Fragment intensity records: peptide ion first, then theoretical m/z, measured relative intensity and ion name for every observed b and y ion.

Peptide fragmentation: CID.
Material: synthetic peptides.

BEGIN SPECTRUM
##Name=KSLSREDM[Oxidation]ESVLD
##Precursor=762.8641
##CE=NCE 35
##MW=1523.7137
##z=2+
|m/z|Abund|assignment|
|---|---|---|
|216.134|1|b2|
|247.129|17|y2|
|329.218|3|b3|
|346.197|9|y3|
|351.201|1|b6^2+|
|408.714|3|b7^2+|
|416.250|2|b4|
|433.229|10|y4|
|482.232|11|b8^2+|
|546.753|40|b9^2+|
|555.243|11|y9^2+|
|562.272|5|y5|
|572.352|38|b5|
|590.269|111|b10^2+|
|598.759|63|y10^2+|
|639.803|692|b11^2+|
|655.301|62|y11^2+|
|696.345|1000|b12^2+|
|698.817|30|y12^2+|
|701.394|31|b6|
|709.307|58|y6|
|816.421|147|b7|
|824.334|4|y7|
|953.377|2|y8|
|963.456|23|b8|
|1092.499|43|b9|
|1109.478|7|y9|
|1179.531|17|b10|
|1196.510|13|y10|
|1278.599|38|b11|
|1309.594|10|y11|
|1391.683|1|b12|
|1396.626|48|y12|
END SPECTRUM

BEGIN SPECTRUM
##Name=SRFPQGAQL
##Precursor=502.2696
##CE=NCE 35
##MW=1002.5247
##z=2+
|m/z|Abund|assignment|
|---|---|---|
|244.140|95|b2|
|260.160|125|y2|
|331.198|17|y3|
|337.174|2|b6^2+|
|372.693|165|b7^2+|
|388.219|70|y4|
|391.209|107|b3|
|436.722|1000|b8^2+|
|488.262|28|b4|
|516.278|11|y5|
|613.330|104|y6|
|616.320|196|b5|
|673.342|41|b6|
|744.379|279|b7|
|760.399|148|y7|
|872.437|74|b8|
END SPECTRUM

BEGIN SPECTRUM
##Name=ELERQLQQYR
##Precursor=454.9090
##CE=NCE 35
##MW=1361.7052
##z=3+
|m/z|Abund|assignment|
|---|---|---|
|175.119|43|y1|
|233.624|42|y3^2+|
|243.134|22|b2|
|297.653|143|y4^2+|
|338.182|127|y2|
|354.195|264|y5^2+|
|372.177|7|b3|
|385.214|43|b6^2+|
|418.225|40|y6^2+|
|466.241|596|y3|
|496.275|211|y7^2+|
|513.272|6|b8^2+|
|528.278|10|b4|
|560.797|127|y8^2+|
|594.299|1000|y4|
|617.339|13|y9^2+|
|656.336|1|b5|
|707.383|50|y5|
|769.420|1|b6|
|835.442|6|y6|
END SPECTRUM

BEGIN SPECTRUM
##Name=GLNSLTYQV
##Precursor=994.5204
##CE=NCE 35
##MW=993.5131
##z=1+
|m/z|Abund|assignment|
|---|---|---|
|285.156|9|b3|
|372.188|45|b4|
|409.208|45|y3|
|485.272|149|b5|
|510.256|130|y4|
|586.320|292|b6|
|623.340|50|y5|
|710.372|81|y6|
|749.383|798|b7|
|824.415|166|y7|
|877.441|1000|b8|
|937.499|3|y8|
END SPECTRUM

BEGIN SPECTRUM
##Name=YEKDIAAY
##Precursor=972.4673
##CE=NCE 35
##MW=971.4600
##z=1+
|m/z|Abund|assignment|
|---|---|---|
|293.113|11|b2|
|324.155|1|y3|
|421.208|27|b3|
|536.235|138|b4|
|649.319|377|b5|
|680.361|159|y6|
|720.356|512|b6|
|791.393|1000|b7|
|809.404|31|y7|
END SPECTRUM

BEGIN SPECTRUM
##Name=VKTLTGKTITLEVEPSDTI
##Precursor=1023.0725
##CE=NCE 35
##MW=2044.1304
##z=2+
|m/z|Abund|assignment|
|---|---|---|
|329.218|4|b3|
|348.177|7|y3|
|435.209|4|y4|
|442.302|12|b4|
|522.327|2|b10^2+|
|532.261|941|y5|
|543.350|26|b5|
|600.372|11|b6|
|643.390|64|b12^2+|
|661.304|170|y6|
|728.466|87|b7|
|757.445|58|b14^2+|
|760.372|66|y7|
|802.425|8|y15^2+|
|805.972|37|b15^2+|
|829.514|46|b8|
|849.488|37|b16^2+|
|858.967|9|y16^2+|
|889.415|209|y8|
|907.001|638|b17^2+|
|909.491|54|y17^2+|
|942.598|292|b9|
|957.525|351|b18^2+|
|973.538|35|y18^2+|
|1002.499|61|y9|
|1043.646|74|b10|
|1103.547|112|y10|
|1156.730|518|b11|
|1216.631|17|y11|
|1285.773|261|b12|
|1317.678|21|y12|
|1384.841|517|b13|
|1445.773|11|y13|
|1502.795|44|y14|
|1513.884|1000|b14|
|1603.843|35|y15|
|1697.968|1|b16|
|1716.927|7|y16|
|1812.995|1|b17|
|1817.974|29|y17|
END SPECTRUM

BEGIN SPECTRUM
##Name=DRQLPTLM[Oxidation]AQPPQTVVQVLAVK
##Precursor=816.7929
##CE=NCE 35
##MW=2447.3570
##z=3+
|m/z|Abund|assignment|
|---|---|---|
|246.181|1|y2|
|257.143|1|b4^2+|
|265.189|1|y5^2+|
|272.135|2|b2|
|317.218|7|y3|
|329.218|1|y6^2+|
|356.193|2|b6^2+|
|400.194|7|b3|
|412.735|10|b7^2+|
|430.302|15|y4|
|486.253|50|b8^2+|
|513.278|126|b4|
|521.771|56|b9^2+|
|529.371|14|y5|
|542.840|3|y10^2+|
|585.800|133|b10^2+|
|591.366|8|y11^2+|
|610.331|6|b5|
|634.327|43|b11^2+|
|639.893|1000|y12^2+|
|657.429|16|y6|
|682.853|7|b12^2+|
|703.922|19|y13^2+|
|711.378|24|b6|
|739.440|23|y14^2+|
|746.882|14|b13^2+|
|756.498|33|y7|
|797.406|27|b14^2+|
|824.462|31|b7|
|846.941|31|b15^2+|
|855.566|17|y8|
|869.500|7|y16^2+|
|896.475|16|b16^2+|
|920.024|5|y17^2+|
|956.614|13|y9|
|960.504|14|b17^2+|
|968.550|104|y18^2+|
|971.498|28|b8|
|1010.038|13|b18^2+|
|1042.535|17|b9|
|1066.580|54|b19^2+|
|1084.672|3|y10|
|1102.099|18|b20^2+|
|1167.172|1|y21^2+|
|1170.594|320|b10|
|1181.725|45|y11|
|1267.646|1|b11|
|1278.778|211|y12|
|1364.699|1|b12|
|1406.837|5|y13|
|1477.874|3|y14|
|1492.758|1|b13|
|1624.909|1|y15|
END SPECTRUM

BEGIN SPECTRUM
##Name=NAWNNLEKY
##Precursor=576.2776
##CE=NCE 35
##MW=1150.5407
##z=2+
|m/z|Abund|assignment|
|---|---|---|
|182.081|174|y1|
|186.087|123|b2|
|310.176|497|y2|
|372.167|421|b3|
|390.698|1|y6^2+|
|439.219|201|y3|
|483.738|367|y7^2+|
|485.741|191|b8^2+|
|486.210|191|b4|
|519.256|139|y8^2+|
|552.303|99|y4|
|600.253|88|b5|
|666.346|149|y5|
|713.337|179|b6|
|780.389|702|y6|
|842.379|518|b7|
|966.468|1000|y7|
|970.474|480|b8|
|1037.505|19|y8|
END SPECTRUM

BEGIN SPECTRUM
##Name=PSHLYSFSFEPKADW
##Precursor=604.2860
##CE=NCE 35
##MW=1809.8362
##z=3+
|m/z|Abund|assignment|
|---|---|---|
|185.092|1|b2|
|205.097|54|y1|
|218.121|1|b4^2+|
|260.132|3|y4^2+|
|299.653|17|b5^2+|
|320.124|30|y2|
|322.151|20|b3|
|343.169|19|b6^2+|
|373.179|13|y6^2+|
|391.161|5|y3|
|416.703|43|b7^2+|
|435.235|67|b4|
|446.714|263|y7^2+|
|490.230|72|y8^2+|
|563.764|56|y9^2+|
|598.275|3|b10^2+|
|598.298|3|b5|
|607.280|7|y10^2+|
|616.309|1000|y5|
|646.801|12|b11^2+|
|685.330|95|b6|
|688.812|45|y11^2+|
|710.848|29|b12^2+|
|745.352|316|y6|
|745.354|316|y12^2+|
|746.367|263|b13^2+|
|803.880|505|b14^2+|
|832.399|179|b7|
|857.399|7|y14^2+|
|892.420|249|y7|
|919.431|202|b8|
|979.452|114|y8|
|1066.499|50|b9|
|1126.520|8|y9|
|1195.542|42|b10|
|1213.552|7|y10|
|1292.595|1|b11|
|1376.616|1|y11|
|1420.690|1|b12|
END SPECTRUM

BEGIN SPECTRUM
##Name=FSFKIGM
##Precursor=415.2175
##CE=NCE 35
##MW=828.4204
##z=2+
|m/z|Abund|assignment|
|---|---|---|
|150.058|21|y1|
|207.080|307|y2|
|235.108|384|b2|
|298.167|14|y5^2+|
|312.181|1|b5^2+|
|320.164|17|y3|
|340.692|2|b6^2+|
|341.683|5|y6^2+|
|382.176|12|b3|
|448.259|73|y4|
|510.271|16|b4|
|595.327|1000|y5|
|623.355|43|b5|
|680.377|38|b6|
|682.359|236|y6|
END SPECTRUM